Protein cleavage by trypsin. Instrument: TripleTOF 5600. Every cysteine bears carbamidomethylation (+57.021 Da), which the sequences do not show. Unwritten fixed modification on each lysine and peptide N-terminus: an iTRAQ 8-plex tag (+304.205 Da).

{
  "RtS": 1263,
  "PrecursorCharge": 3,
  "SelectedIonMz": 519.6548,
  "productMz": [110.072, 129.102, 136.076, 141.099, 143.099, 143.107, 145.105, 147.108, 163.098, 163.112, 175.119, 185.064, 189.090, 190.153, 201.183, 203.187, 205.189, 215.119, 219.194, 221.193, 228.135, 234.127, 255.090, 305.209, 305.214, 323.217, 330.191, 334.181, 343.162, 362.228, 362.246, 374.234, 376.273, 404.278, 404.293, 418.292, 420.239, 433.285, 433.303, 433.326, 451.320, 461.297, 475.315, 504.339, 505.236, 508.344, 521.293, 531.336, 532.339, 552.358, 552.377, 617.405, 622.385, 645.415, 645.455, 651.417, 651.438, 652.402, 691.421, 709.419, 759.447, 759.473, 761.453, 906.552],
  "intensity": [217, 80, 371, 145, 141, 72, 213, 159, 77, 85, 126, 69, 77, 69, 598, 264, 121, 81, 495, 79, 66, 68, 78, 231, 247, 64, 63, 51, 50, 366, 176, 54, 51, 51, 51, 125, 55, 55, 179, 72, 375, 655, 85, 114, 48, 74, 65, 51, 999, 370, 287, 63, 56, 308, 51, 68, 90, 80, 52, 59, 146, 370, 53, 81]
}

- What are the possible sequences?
  GVAINFVTK - 99%

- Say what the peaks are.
  b3	532.339
b2	461.297
y1	451.320
b5	759.473
y2	552.358
b1	362.228
b4	645.415
cleaved tag	305.214
a2	433.303
a3	504.339
y3	651.438
b6	906.552

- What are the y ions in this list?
  y1, y2 and y3.

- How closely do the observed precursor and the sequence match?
  Taking 519.6589 as the calculated m/z, the error equals -7.8 ppm.

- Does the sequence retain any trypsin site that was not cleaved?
  Missed sites: 0.